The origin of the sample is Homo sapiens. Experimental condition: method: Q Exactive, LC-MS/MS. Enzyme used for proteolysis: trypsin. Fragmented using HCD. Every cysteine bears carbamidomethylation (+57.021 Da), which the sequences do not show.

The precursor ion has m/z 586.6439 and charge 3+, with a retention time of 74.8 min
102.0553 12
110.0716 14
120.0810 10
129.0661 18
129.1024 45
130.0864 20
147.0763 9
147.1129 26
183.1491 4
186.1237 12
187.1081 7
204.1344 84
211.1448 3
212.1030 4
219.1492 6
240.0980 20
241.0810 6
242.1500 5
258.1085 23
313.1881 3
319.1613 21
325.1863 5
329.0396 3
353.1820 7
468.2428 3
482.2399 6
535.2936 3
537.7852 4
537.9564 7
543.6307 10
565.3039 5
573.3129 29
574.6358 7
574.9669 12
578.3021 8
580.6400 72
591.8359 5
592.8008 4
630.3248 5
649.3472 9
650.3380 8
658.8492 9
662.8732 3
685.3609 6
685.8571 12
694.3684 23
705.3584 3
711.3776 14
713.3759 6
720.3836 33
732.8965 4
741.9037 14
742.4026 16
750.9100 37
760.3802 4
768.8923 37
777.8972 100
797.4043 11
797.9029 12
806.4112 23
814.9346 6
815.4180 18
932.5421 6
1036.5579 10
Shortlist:
1. EQIAGLSRRIAEDDGK 99%
Error: +1.8 ppm; Bond coverage: 8 of 15
Explained peaks: b14++ at 777.8972; y2+ at 204.1344; prec-H2O+++ at 580.6400; y1-H2O+ at 129.1024; b14-H2O++ at 768.8923; y14++ at 750.9100; b13++ at 720.3836; y1+ at 147.1129; b15++ at 806.4112; b2+ at 258.1085; y13++ at 694.3684; y3+ at 319.1613; b2-H2O+ at 240.0980; y1-NH3+ at 130.0864; internal AG at 129.0661; y14-NH3++ at 742.4026; y14-H2O++ at 741.9037; b13-H2O++ at 711.3776; y2-H2O+ at 186.1237; a1+ at 102.0553; b15-H2O++ 13C at 797.9029; y13-NH3++ at 685.8571; b15-H2O++ at 797.4043; y15+++ at 543.6307; y12++ at 658.8492; y12-NH3++ at 650.3380; b3-H2O+ at 353.1820; y2-NH3+ at 187.1081; y13-H2O++ at 685.3609; y15++ at 814.9346; b2-NH3+ at 241.0810; internal QI at 242.1500; internal QIA at 313.1881; b12++ at 662.8732